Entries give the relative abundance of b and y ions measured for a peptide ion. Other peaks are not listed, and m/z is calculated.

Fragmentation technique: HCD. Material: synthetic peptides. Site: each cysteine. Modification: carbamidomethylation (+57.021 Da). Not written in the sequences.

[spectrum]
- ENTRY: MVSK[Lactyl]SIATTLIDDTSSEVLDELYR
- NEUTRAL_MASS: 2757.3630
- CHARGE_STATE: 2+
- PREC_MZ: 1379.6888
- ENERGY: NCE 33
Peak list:
175.119 <40> "y1"
231.116 <23> "b2"
318.148 <12> "b3"
338.182 <24> "y2"
451.266 <32> "y3"
518.264 <19> "b4"
580.309 <75> "y4"
605.296 <26> "b5"
695.336 <32> "y5"
808.420 <50> "y6"
907.488 <32> "y7"
1036.531 <14> "y8"
1123.563 <24> "y9"
1210.595 <34> "y10"
1311.643 <43> "y11"
1426.670 <50> "y12"
1541.697 <100> "y13"
1654.781 <79> "y14"
1767.865 <30> "y15"
1868.912 <35> "y16"
1969.960 <34> "y17"

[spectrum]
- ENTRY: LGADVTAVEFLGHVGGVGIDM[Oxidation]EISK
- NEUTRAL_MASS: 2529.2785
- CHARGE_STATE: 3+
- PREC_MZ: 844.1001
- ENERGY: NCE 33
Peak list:
147.113 <21> "y1"
171.113 <97> "b2"
234.145 <46> "y2"
242.150 <32> "b3"
312.157 <9> "y5 2+"
347.229 <21> "y3"
357.177 <100> "b4"
456.245 <16> "b5"
476.271 <9> "y4"
504.258 <4> "y9 2+"
557.293 <10> "b6"
623.307 <24> "y5"
628.330 <9> "b7"
679.343 <13> "y13 2+"
705.375 <4> "b14 2+"
707.853 <14> "y14 2+"
727.398 <6> "b8"
738.334 <15> "y6"
764.395 <10> "y15 2+"
837.930 <18> "y16 2+"
851.418 <5> "y7"
856.441 <8> "b9"
902.451 <21> "y17 2+"
908.439 <35> "y8"
951.985 <28> "y18 2+"
954.497 <26> "b20 2+"
987.504 <26> "y19 2+"
1007.508 <7> "y9"
1038.027 <55> "y20 2+"
1064.529 <18> "y10"
1087.562 <16> "y21 2+"
1121.551 <84> "y11"
1145.075 <5> "y22 2+"
1149.078 <4> "b23 2+"
1180.594 <10> "y23 2+"
1209.104 <9> "y24 2+"
1220.619 <29> "y12"
1357.678 <14> "y13"
1414.699 <43> "y14"
1527.784 <12> "y15"
1674.852 <9> "y16"
1803.895 <6> "y17"

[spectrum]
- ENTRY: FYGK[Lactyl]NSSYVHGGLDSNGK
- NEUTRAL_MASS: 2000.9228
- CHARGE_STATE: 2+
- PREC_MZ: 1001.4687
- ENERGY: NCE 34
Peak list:
147.113 <29> "y1"
204.134 <38> "y2"
311.139 <58> "b2"
405.209 <53> "y4"
690.342 <37> "y7"
747.363 <100> "y8"
884.422 <70> "y9"
1434.661 <41> "y14"

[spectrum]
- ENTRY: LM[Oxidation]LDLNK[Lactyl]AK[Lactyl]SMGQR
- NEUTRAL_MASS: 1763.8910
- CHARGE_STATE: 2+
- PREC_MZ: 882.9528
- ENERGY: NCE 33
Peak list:
175.119 <35> "y1"
261.127 <90> "b2"
303.178 <6> "y2"
360.199 <33> "y3"
374.211 <10> "b3"
489.238 <36> "b4"
491.239 <20> "y4"
578.271 <74> "y5"
602.322 <6> "b5"
716.365 <5> "b6"
778.388 <59> "y6"
849.425 <95> "y7"
916.481 <6> "b7"
1049.541 <63> "y8"
1163.584 <100> "y9"
1276.668 <51> "y10"
1391.695 <76> "y11"
1504.779 <82> "y12"

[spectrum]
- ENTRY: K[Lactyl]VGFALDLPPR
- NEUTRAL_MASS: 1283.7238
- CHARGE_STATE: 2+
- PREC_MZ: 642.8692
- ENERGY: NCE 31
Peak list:
175.119 <90> "y1"
299.171 <1> "y5 2+"
300.192 <28> "b2"
357.213 <32> "b3"
369.224 <62> "y3"
391.232 <2> "y7 2+"
402.219 <1> "b7 2+"
482.309 <51> "y4"
493.277 <2> "y9 2+"
504.282 <7> "b4"
575.319 <2> "b5"
597.336 <17> "y5"
710.420 <15> "y6"
803.430 <2> "b7"
928.525 <7> "y8"
985.547 <100> "y9"
1084.615 <7> "y10"

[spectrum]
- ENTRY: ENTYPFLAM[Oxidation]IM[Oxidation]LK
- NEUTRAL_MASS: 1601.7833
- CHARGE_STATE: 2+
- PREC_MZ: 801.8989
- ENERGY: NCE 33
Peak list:
147.113 <22> "y1"
244.093 <58> "b2"
260.197 <10> "y2"
345.140 <81> "b3"
407.232 <23> "y3"
520.316 <14> "y4"
548.301 <23> "y9 2+"
667.352 <12> "y5"
738.389 <34> "y6"
851.473 <22> "y7"
998.541 <13> "y8"
1095.594 <100> "y9"
1258.657 <6> "y10"

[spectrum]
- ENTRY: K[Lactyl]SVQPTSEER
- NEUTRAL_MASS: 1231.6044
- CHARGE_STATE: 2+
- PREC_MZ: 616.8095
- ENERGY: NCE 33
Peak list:
175.119 <7> "y1"
288.155 <19> "b2"
304.162 <7> "y2"
311.146 <1> "y5 2+"
359.672 <2> "y6 2+"
387.224 <23> "b3"
423.701 <1> "y7 2+"
433.204 <1> "y3"
515.282 <6> "b4"
516.751 <1> "y9 2+"
520.236 <4> "y4"
529.754 <1> "b9 2+"
621.284 <4> "y5"
718.337 <100> "y6"
846.395 <28> "y7"
929.457 <1> "b8"
945.464 <30> "y8"
1032.496 <23> "y9"
1058.500 <1> "b9"

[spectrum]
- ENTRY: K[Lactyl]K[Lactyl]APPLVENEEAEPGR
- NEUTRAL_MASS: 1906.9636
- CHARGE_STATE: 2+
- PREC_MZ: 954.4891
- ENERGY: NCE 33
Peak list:
175.119 <24> "y1"
329.193 <30> "y3"
401.239 <34> "b2"
472.277 <45> "b3"
529.273 <15> "y5"
658.315 <7> "y6"
670.328 <6> "y12 2+"
718.854 <100> "y13 2+"
901.401 <7> "y8"
1030.444 <21> "y9"
1129.512 <15> "y10"
1339.649 <33> "y12"
1436.702 <92> "y13"
1507.739 <47> "y14"

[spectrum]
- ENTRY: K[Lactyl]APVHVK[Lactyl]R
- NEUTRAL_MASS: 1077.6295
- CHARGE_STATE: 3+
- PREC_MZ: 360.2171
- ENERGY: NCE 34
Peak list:
175.119 <87> "y1"
272.160 <32> "b2"
303.174 <3> "b5 2+"
306.185 <95> "y4 2+"
355.719 <12> "y5 2+"
369.213 <17> "b3"
375.235 <27> "y2"
404.245 <24> "y6 2+"
439.764 <10> "y7 2+"
474.303 <79> "y3"
611.362 <100> "y4"
710.431 <44> "y5"
807.484 <7> "y6"

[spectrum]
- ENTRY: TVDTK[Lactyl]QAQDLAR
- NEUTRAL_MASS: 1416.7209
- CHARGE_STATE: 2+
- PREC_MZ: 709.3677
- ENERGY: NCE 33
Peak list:
175.119 <29> "y1"
201.123 <35> "b2"
246.156 <12> "y2"
316.150 <15> "b3"
359.240 <21> "y3"
417.198 <14> "b4"
474.267 <14> "y4"
501.272 <6> "y8 2+"
602.326 <31> "y5"
617.314 <2> "b5"
673.363 <61> "y6"
801.421 <65> "y7"
816.410 <2> "b7"
1001.537 <35> "y8"
1102.585 <31> "y9"
1217.612 <100> "y10"

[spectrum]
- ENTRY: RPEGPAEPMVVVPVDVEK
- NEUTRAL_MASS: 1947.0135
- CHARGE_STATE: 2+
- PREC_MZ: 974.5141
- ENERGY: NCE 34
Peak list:
147.113 <23> "y1"
254.161 <14> "b2"
276.155 <30> "y2"
375.224 <26> "y3"
383.204 <11> "b3"
440.225 <4> "b4"
483.229 <14> "b9 2+"
490.251 <27> "y4"
532.763 <43> "b10 2+"
582.298 <20> "b11 2+"
608.315 <4> "b6"
686.372 <99> "y6"
737.358 <39> "b7"
785.440 <12> "y7"
884.509 <5> "y8"
965.451 <26> "b9"
1064.519 <34> "b10"
1163.588 <43> "b11"
1211.670 <5> "y11"
1262.656 <100> "b12"
1458.777 <7> "b14"
1573.804 <31> "b15"
1672.873 <7> "b16"
1801.915 <5> "b17"

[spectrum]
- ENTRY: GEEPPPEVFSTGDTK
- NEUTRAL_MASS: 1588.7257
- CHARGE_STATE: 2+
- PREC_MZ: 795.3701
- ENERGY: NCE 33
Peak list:
147.113 <8> "y1"
187.071 <29> "b2"
248.160 <31> "y2"
316.114 <5> "b3"
363.187 <2> "y3"
413.167 <3> "b4"
420.209 <3> "y4"
510.219 <4> "b5"
521.257 <5> "y5"
540.764 <24> "y10 2+"
589.290 <100> "y11 2+"
608.289 <16> "y6"
637.817 <74> "y12 2+"
755.357 <20> "y7"
854.425 <15> "y8"
983.468 <10> "y9"
1080.521 <60> "y10"
1177.573 <59> "y11"
1274.626 <30> "y12"

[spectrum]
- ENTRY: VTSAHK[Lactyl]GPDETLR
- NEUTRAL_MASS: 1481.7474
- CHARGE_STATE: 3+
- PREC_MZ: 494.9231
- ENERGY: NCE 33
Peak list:
175.119 <20> "y1"
201.123 <14> "b2"
288.155 <1> "b3"
288.203 <4> "y2"
359.193 <1> "b4"
365.690 <4> "y6 2+"
377.198 <2> "b7 2+"
389.251 <10> "y3"
496.251 <11> "b5"
518.293 <20> "y4"
562.788 <47> "y9 2+"
598.307 <13> "y10 2+"
633.320 <10> "y5"
641.823 <32> "y11 2+"
692.347 <48> "y12 2+"
696.367 <1> "b6"
730.373 <23> "y6"
753.389 <2> "b7"
787.394 <100> "y7"
987.511 <54> "y8"
1124.569 <6> "y9"
1195.607 <2> "y10"